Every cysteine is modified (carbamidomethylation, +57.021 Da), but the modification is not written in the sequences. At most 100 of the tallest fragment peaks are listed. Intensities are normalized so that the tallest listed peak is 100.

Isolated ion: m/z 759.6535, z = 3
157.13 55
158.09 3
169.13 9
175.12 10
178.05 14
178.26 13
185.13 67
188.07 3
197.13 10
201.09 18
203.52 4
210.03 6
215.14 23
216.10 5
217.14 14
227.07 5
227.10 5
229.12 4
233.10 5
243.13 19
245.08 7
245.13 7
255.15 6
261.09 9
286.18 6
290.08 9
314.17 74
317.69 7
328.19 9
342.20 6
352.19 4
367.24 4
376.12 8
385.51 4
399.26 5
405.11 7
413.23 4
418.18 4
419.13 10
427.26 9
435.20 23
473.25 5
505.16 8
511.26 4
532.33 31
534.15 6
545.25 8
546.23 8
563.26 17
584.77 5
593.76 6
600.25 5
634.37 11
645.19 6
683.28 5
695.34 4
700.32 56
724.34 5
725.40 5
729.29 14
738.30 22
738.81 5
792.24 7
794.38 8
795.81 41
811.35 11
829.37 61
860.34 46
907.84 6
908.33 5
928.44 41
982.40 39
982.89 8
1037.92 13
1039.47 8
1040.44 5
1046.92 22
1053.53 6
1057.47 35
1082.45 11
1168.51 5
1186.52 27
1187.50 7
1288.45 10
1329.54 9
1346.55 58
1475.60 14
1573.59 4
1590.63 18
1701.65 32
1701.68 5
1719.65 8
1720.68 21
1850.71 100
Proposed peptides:
- LAELMEDECEEVEHQCQK, probability 99%
Modifications: only the fixed ones
Chemical formula: C91H145N25O37S3
Monoisotopic mass: 2275.9395 Da
Bond coverage: 15 of 17
Organism: Mus musculus
Precursor neutral mass: 2275.939 Da
Interpreted peaks:
a_2	157.13
b_2	185.13
internal-AE	201.09
internal-EL-CO	215.14
internal-LM-CO	217.14
internal-ED-H2O	227.07
internal-EV	229.12
internal-ME-CO	233.10
internal-EL	243.13
internal-ED	245.08
internal-LM	245.13
internal-ME	261.09
a_3	286.18
internal-EC	290.08
b_3	314.17
internal-MED	376.12
a_4	399.26
internal-DEC	405.11
y_3-NH3	418.18
internal-ECE	419.13
b_4	427.26
y_3	435.20
internal-MEDE	505.16
internal-EDEC	534.15
y_4-H2O	545.25
y_4-NH3	546.23
y_4	563.26
y_9++	593.76
y_5	700.32
y_11-H2O++	729.29
y_11++	738.30
y_12++	795.81
y_6-H2O	811.35
y_6	829.37
y_13++	860.34
y_7	928.44
y_15++	982.40
y_16-H2O++	1037.92
y_8-H2O	1039.47
y_8-NH3	1040.44
y_16++	1046.92
y_8	1057.47
y_17++	1082.45
y_9-H2O	1168.51
y_9	1186.52
y_10-NH3	1329.54
y_10	1346.55
y_11	1475.60
y_12-NH3	1573.59
y_12	1590.63
y_13-H2O	1701.65
y_14	1850.71

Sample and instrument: Sample organism: Mus musculus. Proteins were cut into peptides with trypsin. Instrument for these spectra: Orbitrap Fusion Lumos. Charge deconvolution was applied to those fragments whose charge was readable.